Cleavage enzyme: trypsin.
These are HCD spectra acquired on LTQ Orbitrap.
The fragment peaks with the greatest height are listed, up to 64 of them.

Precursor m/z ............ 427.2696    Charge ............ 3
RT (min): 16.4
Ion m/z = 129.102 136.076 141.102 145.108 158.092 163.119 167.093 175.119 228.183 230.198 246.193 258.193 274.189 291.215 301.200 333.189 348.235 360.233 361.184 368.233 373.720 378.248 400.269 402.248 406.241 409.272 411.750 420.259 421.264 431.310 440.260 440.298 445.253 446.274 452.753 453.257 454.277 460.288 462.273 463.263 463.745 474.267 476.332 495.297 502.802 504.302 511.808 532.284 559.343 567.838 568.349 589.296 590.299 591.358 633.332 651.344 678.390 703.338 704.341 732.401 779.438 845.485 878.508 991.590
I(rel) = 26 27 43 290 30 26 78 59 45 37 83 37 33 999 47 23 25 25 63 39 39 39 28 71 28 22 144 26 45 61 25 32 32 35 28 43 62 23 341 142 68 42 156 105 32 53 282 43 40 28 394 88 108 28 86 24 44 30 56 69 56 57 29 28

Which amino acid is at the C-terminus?
Lysine, K.

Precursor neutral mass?
The calculation (m/z − 1.00728) × 3 returns 1278.787 Da.

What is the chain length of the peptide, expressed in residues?
It has 8 residues.

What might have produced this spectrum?
* (+144.10)-LVTSK(+144.10)GDK(+144.10) 0.99

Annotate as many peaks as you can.
145.108 tag ion | 230.198 a1 | 258.193 b1 | 274.189 y1-NH3 | 291.215 y1 | 368.233 y4^2 | 400.269 b5-H2O^2 | 406.241 y2 | 409.272 b5^2 | 411.750 y5^2 | 421.264 p-H2O^3 | 440.298 b3-H2O | 445.253 y3-H2O | 462.273 y6^2 | 463.263 y3 | 495.297 b7^2 | 502.802 y7-H2O^2 | 511.808 y7^2 | 532.284 int. SK(+144.10)GD

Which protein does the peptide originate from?
Fibrinogen alpha chain (FGA, P02671), residues 433 to 440.

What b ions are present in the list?
b1, b5 and b7.

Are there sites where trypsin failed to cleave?
1, on the C-terminal side of K5.